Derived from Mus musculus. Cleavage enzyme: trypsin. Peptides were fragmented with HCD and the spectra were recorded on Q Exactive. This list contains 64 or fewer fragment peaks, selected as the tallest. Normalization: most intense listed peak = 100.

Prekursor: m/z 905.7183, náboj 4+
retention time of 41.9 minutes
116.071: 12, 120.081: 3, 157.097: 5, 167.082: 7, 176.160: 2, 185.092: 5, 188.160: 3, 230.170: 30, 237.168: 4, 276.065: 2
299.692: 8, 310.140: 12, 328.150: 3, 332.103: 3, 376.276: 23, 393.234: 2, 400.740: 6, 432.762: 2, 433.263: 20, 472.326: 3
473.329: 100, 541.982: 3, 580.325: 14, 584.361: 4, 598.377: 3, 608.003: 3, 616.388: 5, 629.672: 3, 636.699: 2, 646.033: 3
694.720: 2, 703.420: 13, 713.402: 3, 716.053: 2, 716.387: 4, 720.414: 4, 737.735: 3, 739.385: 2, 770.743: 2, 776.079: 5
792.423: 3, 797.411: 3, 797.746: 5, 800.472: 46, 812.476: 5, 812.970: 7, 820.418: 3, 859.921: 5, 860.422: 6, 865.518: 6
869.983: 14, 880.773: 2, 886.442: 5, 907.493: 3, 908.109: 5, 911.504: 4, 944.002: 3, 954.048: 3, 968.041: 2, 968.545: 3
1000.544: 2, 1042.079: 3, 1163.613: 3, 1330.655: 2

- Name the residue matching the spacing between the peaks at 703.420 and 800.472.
  The gap is 97.052, which matches proline (P), residue mass 97.053.

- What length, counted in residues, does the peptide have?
  23 residues long.

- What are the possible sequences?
  [TMT6plex]-YK[TMT6plex]DSAQK[TMT6plex]DDM[Oxidation]IFEDC[Carbamidomethyl]GNVPSE[Methyl]PK[TMT6plex] - probable

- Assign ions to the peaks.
  120.08	imm(F)
157.10	int PS-CO
167.08	int PS-H2O
185.09	int PS
230.17	cleaved tag
237.17	y2++
276.07	int DC[Carbamidomethyl]
299.69	y3-H2O++
310.14	int PSE[Methyl]-H2O
328.15	int PSE[Methyl]
332.10	int C[Carbamidomethyl]GN
376.28	y1
393.23	b1
400.74	y5++
433.26	b3++
473.33	y2
541.98	b8+++
580.33	b9+++
598.38	y3-H2O
616.39	y3
703.42	y4
716.05	b12+++
716.39	b12+++ isotope
797.41	b14+++
797.75	b14+++ isotope
800.47	y5
812.48	b8++
812.97	b8++ isotope
865.52	b3
869.98	b9++

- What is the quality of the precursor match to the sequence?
  +2.3 ppm, based on a calculated m/z of 905.7162.

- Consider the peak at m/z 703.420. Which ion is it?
  Ion y4 is the peak at m/z 703.420: the last 4 residues (SEPK), charge 1+.

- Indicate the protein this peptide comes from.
  Sodium/potassium-transporting ATPase subunit beta-1 (Atp1b1, P14094), residues 112 to 134.

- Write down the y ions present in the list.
  y1, y2, y3, y4 and y5.